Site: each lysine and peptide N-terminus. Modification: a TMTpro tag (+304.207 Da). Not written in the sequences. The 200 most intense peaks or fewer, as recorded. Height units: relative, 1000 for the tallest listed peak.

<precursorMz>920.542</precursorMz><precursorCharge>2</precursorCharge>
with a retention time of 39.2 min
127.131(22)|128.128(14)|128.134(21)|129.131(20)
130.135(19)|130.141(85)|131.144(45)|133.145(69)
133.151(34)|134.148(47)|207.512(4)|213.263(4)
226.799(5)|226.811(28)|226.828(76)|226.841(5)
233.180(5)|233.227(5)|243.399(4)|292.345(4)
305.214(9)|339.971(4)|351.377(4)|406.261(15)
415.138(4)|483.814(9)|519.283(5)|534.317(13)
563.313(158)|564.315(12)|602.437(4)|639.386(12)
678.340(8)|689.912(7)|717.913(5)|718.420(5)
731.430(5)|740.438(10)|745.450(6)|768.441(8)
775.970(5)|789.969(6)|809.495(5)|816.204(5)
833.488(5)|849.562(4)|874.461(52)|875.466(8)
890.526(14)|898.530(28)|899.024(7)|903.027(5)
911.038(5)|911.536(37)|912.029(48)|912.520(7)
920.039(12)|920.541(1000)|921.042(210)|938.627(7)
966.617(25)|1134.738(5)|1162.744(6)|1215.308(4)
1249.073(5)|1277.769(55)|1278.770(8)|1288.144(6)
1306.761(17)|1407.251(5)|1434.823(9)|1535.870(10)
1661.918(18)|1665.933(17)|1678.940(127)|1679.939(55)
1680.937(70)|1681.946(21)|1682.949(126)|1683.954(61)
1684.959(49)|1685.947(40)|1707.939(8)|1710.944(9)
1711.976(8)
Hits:
- TQKPVDTTVSR [99%]
Modified residues: only the fixed ones; Matched intensity: 70%; Bond coverage: 9 of 10; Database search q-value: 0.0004; Source protein: Uncharacterized protein (Bd2778, Q6MJJ9); Order taken from the database: P4-V5
Peak labels: prec^2+ 920.541 | prec^2+ isotope 921.042 | y5 563.313 | reporter 130.141 | reporter 133.145 | b6 1277.769 | y8 874.461 | prec-17^2+ 912.029 | reporter 134.148 | reporter 131.144 | prec-18^2+ 911.536 | reporter 133.151 | b3 966.617 | reporter 127.131 | reporter 128.134 | reporter 129.131 | reporter 130.135 | y9 1306.761 | b1 406.261 | reporter 128.128 | b2 534.317 | y5 isotope 564.315 | b6^2+ 639.386 | b8^2+ 740.438 | y10 1434.823 | whole tag 305.214 | b6 isotope 1278.770 | y6 678.340 | y8 isotope 875.466 | b7^2+ 689.912 | a3 938.627 | b5 1162.744 | b9^2+ 789.969 | y10^2+ isotope 718.420 | y10^2+ 717.913 | b8-18^2+ 731.430 | b10^2+ 833.488

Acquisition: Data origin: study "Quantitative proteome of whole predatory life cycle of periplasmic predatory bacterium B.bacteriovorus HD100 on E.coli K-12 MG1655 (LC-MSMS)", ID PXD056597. Biological source: Bdellovibrio bacteriovorus HD100. Sample details: strain: HD100 and K-12 MG1655; material: cell pellet; genotype: wild type; medium: Ca/HEPES buffer. Peptides were generated by digestion with trypsin. Spectra were acquired on Orbitrap Fusion Lumos.